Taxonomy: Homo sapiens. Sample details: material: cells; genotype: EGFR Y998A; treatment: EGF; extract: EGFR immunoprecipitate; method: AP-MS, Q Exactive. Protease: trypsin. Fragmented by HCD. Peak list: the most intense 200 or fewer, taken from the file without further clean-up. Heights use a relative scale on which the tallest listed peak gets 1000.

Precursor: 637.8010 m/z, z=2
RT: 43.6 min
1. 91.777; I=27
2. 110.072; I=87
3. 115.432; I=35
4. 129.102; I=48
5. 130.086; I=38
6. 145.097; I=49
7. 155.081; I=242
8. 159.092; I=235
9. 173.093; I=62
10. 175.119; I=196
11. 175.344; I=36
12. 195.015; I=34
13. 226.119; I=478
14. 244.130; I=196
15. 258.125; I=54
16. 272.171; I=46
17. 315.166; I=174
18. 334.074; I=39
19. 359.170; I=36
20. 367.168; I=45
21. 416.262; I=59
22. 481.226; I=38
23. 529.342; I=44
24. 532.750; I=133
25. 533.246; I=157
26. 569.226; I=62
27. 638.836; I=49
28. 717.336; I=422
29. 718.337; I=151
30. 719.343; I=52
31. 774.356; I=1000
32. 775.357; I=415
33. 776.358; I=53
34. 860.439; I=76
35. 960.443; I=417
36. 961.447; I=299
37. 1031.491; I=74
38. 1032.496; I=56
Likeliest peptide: ATAAWGPSTC[Carbamidomethyl]PR [near certain, 99%]
Mods: carbamidomethylation on C10
Mass error: +0.1 ppm
Explained intensity: 83%
Cleavages seen: 8 of 11
Protein: Arrestin domain-containing protein 4 (ARRDC4, Q8NCT1)
Residues: 63-74
Taxon: Homo sapiens
Neutral mass: 1273.587 Da
Order taken from the database: A1-T2, P7-S8, T9-C10
Assigned peaks:
mz,ion
145.097,a2+
155.081,b2-H2O+
159.092,Imm-W
173.093,b2+
175.119,y1+
226.119,b3-H2O+
244.130,b3+
258.125,AW internal
272.171,y2+
315.166,b4+
359.170,y6++
533.246,y4+
717.336,y6+
718.337,y6+ isotope
719.343,y6+ 2nd isotope
774.356,y7+
775.357,y7+ isotope
776.358,y7+ 2nd isotope
960.443,y8+
961.447,y8+ isotope